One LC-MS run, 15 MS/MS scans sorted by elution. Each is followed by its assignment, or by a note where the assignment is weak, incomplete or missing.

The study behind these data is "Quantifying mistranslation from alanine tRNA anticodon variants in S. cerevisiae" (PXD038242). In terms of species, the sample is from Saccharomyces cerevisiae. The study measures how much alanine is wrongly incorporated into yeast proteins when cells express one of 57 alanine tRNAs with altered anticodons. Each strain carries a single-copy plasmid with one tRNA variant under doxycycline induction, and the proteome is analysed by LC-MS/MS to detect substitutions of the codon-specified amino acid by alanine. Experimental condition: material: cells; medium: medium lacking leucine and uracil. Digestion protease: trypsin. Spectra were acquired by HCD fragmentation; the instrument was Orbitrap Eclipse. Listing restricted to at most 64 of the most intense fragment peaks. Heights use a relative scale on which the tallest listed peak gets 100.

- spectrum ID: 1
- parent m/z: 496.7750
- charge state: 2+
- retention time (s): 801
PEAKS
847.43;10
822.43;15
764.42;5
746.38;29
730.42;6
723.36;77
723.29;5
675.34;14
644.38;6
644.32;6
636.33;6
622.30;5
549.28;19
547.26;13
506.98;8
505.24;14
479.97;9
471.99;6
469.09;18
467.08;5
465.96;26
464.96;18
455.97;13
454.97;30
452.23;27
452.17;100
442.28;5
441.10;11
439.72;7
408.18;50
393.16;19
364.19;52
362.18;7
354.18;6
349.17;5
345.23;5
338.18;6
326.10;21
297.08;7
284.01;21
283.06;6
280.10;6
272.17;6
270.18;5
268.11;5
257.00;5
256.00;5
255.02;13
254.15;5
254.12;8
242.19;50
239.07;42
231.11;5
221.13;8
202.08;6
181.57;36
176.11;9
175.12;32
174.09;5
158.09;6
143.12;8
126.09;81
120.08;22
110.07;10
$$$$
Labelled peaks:
175.12,y1 +R
636.33,y6
723.36,y7 +S
822.43,y8 +V
270.18,b2 +K(ac)V
158.09,y1-NH3
143.12,a1
242.19,a2
126.09,imm. K(ac)-NH3
Likeliest peptide: K(ac)VSSSSSLR
Confidence in the match: 0.65
Precursor neutral mass: 991.535 Da

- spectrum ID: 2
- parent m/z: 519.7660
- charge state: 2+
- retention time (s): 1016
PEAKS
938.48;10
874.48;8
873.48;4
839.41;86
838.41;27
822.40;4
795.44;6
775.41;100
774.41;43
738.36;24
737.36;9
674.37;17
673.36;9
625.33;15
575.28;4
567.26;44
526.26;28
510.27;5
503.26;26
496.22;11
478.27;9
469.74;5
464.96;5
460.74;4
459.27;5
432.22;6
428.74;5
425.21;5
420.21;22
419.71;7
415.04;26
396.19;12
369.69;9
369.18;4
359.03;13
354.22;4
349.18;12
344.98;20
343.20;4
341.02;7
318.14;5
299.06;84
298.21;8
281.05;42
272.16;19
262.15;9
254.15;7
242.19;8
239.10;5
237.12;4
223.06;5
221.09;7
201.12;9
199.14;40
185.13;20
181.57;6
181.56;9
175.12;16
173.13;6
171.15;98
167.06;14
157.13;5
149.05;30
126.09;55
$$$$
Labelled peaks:
175.12,y1 +R
262.15,y2 +S
425.21,y3 +Y
526.26,y4 +T
625.33,y5 +V
795.44,y6 +K(ac)
396.19,b3-H2O
126.09,imm. K(ac)-NH3
Likeliest peptide: ENK(ac)VTYSR
Confidence in the match: 0.90
Calculated mass: 1037.5142 Da | From protein: Condensin complex subunit 2 (BRN1, P38170) | Precursor neutral mass: 1037.517 Da

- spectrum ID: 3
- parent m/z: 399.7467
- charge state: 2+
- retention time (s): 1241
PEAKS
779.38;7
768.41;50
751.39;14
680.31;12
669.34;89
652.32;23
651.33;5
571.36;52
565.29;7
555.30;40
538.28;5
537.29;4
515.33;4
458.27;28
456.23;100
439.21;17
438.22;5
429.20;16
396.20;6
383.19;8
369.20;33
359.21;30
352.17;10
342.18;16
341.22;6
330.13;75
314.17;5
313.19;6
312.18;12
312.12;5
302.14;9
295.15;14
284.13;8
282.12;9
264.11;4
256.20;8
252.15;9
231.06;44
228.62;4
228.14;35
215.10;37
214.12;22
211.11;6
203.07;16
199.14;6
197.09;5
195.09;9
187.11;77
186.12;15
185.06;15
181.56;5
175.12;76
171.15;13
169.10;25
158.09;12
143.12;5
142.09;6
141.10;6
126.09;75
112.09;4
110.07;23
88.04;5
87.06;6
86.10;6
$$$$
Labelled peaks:
175.12,y1 +R
359.21,y3 +PS
458.27,y4 +V
571.36,y5 +I
228.14,b2 +GK(ac)
341.22,b3 +I
158.09,y1-NH3
342.18,y3-NH3
211.11,b2-NH3
86.10,imm. L/I
112.09,imm. R-NH3
126.09,imm. K(ac)-NH3
143.12,imm. K(ac)
Likeliest peptide: GK(ac)IVPSR
Confidence in the match: 0.60
Precursor neutral mass: 797.479 Da
Probably co-isolated: VDDVVNVSGHR (3+, m/z 399.54): b2 215.10, y2 312.18, b3 330.13, y3 369.20, b4 429.20, y4 456.23, y5 555.30, y6 669.34, y7 768.41

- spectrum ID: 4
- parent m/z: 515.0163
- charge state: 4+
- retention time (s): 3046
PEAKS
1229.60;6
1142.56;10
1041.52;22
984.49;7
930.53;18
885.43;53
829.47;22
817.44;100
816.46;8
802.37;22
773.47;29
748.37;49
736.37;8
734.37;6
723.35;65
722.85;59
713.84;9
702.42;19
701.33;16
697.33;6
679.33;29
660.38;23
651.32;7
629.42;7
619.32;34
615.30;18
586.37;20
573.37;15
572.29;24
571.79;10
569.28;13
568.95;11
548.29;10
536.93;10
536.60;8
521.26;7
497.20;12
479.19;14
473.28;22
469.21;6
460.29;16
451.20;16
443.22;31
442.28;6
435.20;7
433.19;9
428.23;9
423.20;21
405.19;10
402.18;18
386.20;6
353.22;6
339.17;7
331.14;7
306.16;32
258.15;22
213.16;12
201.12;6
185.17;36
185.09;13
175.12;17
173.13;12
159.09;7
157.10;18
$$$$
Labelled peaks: none
Likeliest peptide: no reliable match
Precursor neutral mass: 2056.036 Da

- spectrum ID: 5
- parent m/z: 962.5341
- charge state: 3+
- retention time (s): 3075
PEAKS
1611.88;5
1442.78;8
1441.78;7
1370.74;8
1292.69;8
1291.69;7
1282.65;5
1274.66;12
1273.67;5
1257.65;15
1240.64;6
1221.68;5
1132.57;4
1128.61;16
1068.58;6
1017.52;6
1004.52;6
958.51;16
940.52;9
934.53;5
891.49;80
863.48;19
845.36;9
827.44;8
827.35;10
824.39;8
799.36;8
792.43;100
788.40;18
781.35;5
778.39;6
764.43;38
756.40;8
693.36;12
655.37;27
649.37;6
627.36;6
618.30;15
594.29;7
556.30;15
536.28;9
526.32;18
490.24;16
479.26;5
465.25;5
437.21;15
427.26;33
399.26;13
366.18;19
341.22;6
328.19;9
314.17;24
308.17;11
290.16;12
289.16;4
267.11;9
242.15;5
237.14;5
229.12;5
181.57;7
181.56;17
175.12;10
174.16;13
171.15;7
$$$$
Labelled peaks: none
Likeliest peptide: unidentified
Precursor neutral mass: 2884.580 Da

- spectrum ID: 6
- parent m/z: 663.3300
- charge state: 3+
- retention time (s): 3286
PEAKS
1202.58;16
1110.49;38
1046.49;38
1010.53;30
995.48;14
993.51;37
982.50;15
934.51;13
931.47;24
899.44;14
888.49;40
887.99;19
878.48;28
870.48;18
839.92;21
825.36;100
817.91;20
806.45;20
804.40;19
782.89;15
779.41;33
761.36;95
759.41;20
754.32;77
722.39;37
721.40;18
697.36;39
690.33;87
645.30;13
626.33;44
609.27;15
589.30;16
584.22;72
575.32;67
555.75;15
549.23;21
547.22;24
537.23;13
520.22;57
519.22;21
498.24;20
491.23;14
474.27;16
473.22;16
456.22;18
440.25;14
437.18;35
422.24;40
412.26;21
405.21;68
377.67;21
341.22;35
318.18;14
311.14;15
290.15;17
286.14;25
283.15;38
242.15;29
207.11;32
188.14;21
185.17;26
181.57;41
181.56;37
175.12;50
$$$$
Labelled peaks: none
Likeliest peptide: no peptide assigned
Precursor neutral mass: 1986.968 Da

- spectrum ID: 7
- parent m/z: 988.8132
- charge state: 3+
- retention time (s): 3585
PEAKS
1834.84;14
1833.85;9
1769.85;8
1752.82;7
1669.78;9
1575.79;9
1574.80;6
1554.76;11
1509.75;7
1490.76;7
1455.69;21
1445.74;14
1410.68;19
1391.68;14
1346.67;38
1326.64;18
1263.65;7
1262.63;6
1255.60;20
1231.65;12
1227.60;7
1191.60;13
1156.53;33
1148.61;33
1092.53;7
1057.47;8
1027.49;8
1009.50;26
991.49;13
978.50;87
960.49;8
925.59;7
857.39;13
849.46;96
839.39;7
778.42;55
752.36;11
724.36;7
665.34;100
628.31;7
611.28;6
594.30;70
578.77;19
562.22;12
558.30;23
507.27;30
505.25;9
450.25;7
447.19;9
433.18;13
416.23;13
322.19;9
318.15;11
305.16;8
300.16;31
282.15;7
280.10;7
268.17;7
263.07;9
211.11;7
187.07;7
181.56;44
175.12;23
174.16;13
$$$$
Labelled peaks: none
Likeliest peptide: unidentified
Precursor neutral mass: 2963.418 Da

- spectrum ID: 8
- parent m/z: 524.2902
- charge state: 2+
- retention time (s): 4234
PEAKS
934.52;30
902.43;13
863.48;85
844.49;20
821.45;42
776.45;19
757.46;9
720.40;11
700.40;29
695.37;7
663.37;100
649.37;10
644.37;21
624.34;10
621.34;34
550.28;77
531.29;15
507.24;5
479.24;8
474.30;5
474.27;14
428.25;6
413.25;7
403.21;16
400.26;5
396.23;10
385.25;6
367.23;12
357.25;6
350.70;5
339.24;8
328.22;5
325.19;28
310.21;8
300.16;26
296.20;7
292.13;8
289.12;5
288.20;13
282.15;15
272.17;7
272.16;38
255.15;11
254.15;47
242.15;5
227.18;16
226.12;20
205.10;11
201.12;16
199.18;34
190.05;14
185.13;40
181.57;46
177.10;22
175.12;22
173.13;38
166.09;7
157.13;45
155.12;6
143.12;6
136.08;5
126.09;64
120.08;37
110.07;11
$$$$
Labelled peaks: none
Likeliest peptide: unknown
Precursor neutral mass: 1046.566 Da
A peptide near this m/z would explain some peaks: LASILFMPR (2+, m/z 524.31): y1 175.12, b2 185.13, b3 272.16, y2 272.17, b4 385.25, y3 403.21, y4 550.28, y5 663.37, y6 776.45, y7 863.48, y8 934.52

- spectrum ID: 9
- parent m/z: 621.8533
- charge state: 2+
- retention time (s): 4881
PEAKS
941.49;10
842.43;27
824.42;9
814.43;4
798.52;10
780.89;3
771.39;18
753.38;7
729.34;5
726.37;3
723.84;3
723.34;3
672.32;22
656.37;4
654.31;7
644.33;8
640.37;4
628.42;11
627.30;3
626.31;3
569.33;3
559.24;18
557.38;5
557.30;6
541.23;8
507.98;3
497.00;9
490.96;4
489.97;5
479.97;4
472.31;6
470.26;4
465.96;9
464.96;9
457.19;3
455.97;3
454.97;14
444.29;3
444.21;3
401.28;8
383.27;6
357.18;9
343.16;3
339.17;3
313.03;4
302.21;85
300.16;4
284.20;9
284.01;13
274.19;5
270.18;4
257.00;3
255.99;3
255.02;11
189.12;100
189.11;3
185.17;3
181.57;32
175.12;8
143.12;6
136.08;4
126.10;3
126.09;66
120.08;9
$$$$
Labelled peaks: none
Likeliest peptide: unidentified
Precursor neutral mass: 1241.692 Da

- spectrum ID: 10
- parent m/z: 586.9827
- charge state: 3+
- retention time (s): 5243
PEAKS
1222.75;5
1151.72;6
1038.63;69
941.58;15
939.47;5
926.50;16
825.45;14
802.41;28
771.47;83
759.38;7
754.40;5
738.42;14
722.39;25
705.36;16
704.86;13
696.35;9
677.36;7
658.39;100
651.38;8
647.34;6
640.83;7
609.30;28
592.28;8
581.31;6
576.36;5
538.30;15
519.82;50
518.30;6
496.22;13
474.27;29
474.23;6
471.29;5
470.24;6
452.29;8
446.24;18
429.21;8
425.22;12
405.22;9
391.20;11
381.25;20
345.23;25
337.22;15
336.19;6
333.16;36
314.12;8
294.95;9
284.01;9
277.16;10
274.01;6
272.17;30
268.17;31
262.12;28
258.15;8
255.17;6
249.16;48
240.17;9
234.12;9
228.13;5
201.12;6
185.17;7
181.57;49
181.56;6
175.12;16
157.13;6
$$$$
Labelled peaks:
175.12,y1 +R
425.22,y3 +SY
538.30,y4 +L
651.38,y5 +I
738.42,y6 +S
825.45,y7 +S
926.50,y8 +T
258.15,b2 +SK(ac)
405.22,b3 +F
518.30,b4 +L
647.34,b5 +E
581.31,prec-NH3+++
Likeliest peptide: SK(ac)FLESVTSSILSYR
Confidence in the match: 0.85
Calculated mass: 1757.9200 Da | From protein: Uncharacterized vacuolar membrane protein YNL115C (YNL115C, P53925) | Precursor neutral mass: 1757.926 Da

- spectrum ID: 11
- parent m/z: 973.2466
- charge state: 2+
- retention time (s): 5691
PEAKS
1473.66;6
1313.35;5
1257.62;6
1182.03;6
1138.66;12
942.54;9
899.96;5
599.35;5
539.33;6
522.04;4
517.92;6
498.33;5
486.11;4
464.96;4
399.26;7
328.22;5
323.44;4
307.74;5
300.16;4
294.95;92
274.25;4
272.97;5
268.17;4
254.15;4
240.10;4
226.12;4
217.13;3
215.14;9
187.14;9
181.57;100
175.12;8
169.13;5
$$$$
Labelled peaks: none
Likeliest peptide: none found
Precursor neutral mass: 1944.479 Da

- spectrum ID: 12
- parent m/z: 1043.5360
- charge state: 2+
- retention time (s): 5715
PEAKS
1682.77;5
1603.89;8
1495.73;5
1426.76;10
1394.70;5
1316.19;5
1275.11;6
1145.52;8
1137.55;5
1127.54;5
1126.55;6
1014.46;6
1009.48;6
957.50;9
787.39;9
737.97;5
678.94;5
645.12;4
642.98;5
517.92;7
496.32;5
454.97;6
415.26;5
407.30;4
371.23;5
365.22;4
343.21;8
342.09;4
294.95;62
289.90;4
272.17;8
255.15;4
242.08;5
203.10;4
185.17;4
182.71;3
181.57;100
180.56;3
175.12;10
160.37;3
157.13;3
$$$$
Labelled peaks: none
Likeliest peptide: none found
Precursor neutral mass: 2085.057 Da

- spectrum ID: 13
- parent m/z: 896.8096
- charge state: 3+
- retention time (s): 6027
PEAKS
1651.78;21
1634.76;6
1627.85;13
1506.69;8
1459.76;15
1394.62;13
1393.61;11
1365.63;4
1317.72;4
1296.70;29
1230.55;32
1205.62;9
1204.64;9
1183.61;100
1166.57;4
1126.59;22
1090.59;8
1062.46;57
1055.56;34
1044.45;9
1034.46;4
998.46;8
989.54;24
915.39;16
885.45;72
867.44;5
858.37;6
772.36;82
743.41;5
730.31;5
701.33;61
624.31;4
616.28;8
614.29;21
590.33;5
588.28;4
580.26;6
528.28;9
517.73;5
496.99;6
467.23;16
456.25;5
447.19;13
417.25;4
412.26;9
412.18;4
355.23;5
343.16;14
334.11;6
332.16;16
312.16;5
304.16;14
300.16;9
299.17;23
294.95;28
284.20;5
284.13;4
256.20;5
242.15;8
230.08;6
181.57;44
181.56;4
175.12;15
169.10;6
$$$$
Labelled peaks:
175.12,y1 +R
989.54,y8
1090.59,y9 +T
1204.64,y10 +N
1317.72,y11 +L
230.08,b2 +ND
343.16,b3 +L
456.25,b4 +I
1205.62,b24-NH3++
Likeliest peptide: NDLIAGAIGGTVGTMLNTPFDVVK(ac)SR
Confidence in the match: 0.90
Calculated mass: 2687.3953 Da | From protein: Mitochondrial 2-oxodicarboxylate carrier 2 (ODC2, Q99297) | Precursor neutral mass: 2687.407 Da

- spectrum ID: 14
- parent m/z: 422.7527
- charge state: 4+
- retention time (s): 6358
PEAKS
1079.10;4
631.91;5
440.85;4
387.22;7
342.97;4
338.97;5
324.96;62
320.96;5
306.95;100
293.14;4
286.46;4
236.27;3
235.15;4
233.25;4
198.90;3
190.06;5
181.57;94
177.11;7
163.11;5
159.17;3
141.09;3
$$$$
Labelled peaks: none
Likeliest peptide: unknown
Precursor neutral mass: 1686.982 Da

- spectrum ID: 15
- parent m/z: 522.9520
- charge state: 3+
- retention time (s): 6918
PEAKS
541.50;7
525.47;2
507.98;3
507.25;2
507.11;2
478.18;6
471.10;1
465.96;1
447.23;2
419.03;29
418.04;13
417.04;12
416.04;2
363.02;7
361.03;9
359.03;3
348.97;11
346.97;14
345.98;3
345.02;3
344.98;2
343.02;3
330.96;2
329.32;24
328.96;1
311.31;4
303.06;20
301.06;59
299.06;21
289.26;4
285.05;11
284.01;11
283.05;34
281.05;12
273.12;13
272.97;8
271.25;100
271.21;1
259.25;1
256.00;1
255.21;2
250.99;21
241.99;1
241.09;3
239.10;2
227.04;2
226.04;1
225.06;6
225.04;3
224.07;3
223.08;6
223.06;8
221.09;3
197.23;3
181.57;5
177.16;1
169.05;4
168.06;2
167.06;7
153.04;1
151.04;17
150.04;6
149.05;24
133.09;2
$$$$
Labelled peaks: none
Likeliest peptide: no confident match
Precursor neutral mass: 1565.834 Da